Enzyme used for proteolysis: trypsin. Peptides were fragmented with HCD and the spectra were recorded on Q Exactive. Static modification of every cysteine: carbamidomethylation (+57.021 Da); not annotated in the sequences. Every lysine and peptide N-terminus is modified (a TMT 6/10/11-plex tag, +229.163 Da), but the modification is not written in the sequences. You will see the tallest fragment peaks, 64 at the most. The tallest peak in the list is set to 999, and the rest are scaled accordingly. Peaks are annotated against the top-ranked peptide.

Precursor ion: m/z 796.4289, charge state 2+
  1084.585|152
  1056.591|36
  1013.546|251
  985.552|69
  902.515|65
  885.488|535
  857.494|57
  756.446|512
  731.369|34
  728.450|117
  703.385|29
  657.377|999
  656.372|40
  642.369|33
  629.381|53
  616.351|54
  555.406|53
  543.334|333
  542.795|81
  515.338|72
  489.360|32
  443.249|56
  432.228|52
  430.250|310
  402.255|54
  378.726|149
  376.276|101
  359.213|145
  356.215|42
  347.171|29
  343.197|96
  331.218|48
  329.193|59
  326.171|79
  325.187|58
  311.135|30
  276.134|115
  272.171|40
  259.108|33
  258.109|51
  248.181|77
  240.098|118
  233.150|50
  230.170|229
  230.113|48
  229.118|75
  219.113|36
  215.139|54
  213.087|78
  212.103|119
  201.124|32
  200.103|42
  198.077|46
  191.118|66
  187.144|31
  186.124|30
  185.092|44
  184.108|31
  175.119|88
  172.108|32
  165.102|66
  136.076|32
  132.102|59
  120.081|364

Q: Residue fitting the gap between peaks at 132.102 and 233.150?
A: A residue mass of 101.048, that of threonine (T), matches the observed gap of 101.048.

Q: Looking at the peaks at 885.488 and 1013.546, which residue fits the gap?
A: The step is 128.058; glutamine (Q) has residue mass 128.059 and matches it.

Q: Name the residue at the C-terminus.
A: Leucine or isoleucine, i.e. L/I.

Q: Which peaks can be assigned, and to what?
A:
* 132.102 = y1
* 233.150 = y2
* 359.213 = b1
* 430.250 = b2
* 543.334 = b3
* 657.377 = b4
* 756.446 = b5
* 885.488 = b6
* 1013.546 = b7
* 1084.585 = b8
* 215.139 = y2-H2O
* 343.197 = y3-H2O
* 331.218 = a1
* 402.255 = a2
* 515.338 = a3
* 629.381 = a4
* 728.450 = a5
* 857.494 = a6
* 985.552 = a7
* 1056.591 = a8
* 172.108 = internal QA-CO
* 191.118 = internal AF-CO
* 200.103 = internal QA
* 201.124 = internal VE-CO
* 212.103 = internal QT-H2O
* 219.113 = internal AF
* 229.118 = internal VE
* 230.113 = internal QT
* 240.098 = internal EQ-H2O
* 258.109 = internal EQ
* 276.134 = internal FQ
* 347.171 = internal QAF
* 120.081 = Imm-F
* 230.170 = whole tag

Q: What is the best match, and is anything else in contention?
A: {"EAINVEQAFQTI": "99%"}

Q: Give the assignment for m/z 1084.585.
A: You are looking at b8 at m/z 1084.585, which corresponds to the first 8 residues (EAINVEQA), charge 1+.

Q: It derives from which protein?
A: Ras-related protein Rab-7a (RAB7A, P51149), residues 158 to 169.